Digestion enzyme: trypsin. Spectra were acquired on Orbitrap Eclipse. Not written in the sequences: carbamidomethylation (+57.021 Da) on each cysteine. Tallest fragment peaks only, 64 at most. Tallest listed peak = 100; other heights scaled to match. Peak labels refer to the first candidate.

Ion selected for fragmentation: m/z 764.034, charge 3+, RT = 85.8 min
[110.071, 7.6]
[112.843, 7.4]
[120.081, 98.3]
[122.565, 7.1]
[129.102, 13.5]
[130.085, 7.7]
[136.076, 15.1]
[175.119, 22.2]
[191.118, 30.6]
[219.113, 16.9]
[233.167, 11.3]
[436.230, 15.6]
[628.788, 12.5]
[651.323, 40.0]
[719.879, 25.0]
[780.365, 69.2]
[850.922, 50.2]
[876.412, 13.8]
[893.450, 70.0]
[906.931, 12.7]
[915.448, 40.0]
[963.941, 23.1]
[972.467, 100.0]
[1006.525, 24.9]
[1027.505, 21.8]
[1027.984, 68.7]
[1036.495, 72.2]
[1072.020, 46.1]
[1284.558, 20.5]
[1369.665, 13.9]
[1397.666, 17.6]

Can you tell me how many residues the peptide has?
18 amino acid residues.

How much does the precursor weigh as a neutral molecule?
2289.080 Da, calculated as (m/z − 1.00728) × 3.

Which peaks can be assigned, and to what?
175.119 -> y1, 436.230 -> y3, 651.323 -> y5, 780.365 -> y6, 893.450 -> y7, 1006.525 -> y8, 719.879 -> y11^2, 850.922 -> y13^2, 915.448 -> y14^2, 972.467 -> y15^2, 1036.495 -> y16^2, 1072.020 -> y17^2, 219.113 -> b2, 1284.558 -> b10, 1397.666 -> b11, 876.412 -> y7-NH3, 906.931 -> y14-NH3^2, 963.941 -> y15-NH3^2, 1027.505 -> y16-H2O^2, 1027.984 -> y16-NH3^2, 191.118 -> a2, 1369.665 -> a11, 120.081 -> Imm-F

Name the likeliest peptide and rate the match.
  FAQNEFDREFLLENTFNR (99%)

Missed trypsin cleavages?
The missed-cleavage count is 1, with no cut after R8.

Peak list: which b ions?
b2, b10 and b11.